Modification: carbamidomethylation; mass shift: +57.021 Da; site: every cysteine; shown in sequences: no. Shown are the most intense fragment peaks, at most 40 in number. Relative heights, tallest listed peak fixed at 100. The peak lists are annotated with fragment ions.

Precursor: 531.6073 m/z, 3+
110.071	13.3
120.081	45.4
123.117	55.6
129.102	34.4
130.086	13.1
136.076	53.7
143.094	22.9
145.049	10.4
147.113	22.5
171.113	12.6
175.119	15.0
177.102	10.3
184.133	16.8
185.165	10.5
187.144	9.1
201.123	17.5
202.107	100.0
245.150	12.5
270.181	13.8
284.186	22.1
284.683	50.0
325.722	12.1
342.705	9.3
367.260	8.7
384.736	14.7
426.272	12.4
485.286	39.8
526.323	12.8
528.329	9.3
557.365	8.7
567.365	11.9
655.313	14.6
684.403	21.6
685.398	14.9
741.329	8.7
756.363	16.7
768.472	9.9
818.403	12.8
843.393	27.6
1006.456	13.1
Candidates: no confident match
Precursor neutral mass: 1591.800 Da

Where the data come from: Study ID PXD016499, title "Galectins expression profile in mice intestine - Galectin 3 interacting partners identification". The biological source of the sample is Mus musculus. The sample: strain: C57BL/6; material: jejunum enterocytes. The protease used was trypsin. The method of fragmentation was HCD.